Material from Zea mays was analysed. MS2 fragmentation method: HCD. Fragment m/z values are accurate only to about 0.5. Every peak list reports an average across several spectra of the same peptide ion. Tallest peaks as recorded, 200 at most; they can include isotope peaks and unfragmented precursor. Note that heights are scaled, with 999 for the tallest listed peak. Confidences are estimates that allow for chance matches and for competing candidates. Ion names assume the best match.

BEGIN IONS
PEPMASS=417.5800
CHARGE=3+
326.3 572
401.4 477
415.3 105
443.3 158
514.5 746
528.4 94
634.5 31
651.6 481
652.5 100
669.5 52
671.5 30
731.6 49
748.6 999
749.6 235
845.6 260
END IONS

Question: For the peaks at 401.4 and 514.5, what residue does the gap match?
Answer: Difference 113.1, in line with leucine or isoleucine (L/I) (residue mass 113.1).

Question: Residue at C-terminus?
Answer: Arginine (R).

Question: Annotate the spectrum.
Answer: 401.4 is y3 +ILR; 514.5 is y4 +I; 651.6 is y5 +H; 326.3 is y5^2; 748.6 is y6 +P; 845.6 is y7 +P; 634.5 is y5-NH3; 731.6 is y6-NH3; 652.5 is y5 isotope; 749.6 is y6 isotope

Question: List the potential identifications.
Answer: YIEPPHIILR
ID confidence: 99%

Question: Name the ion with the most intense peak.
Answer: Ion: y6. m/z: 748.6. Corresponds to the last 6 residues (PHIILR), charge 1+.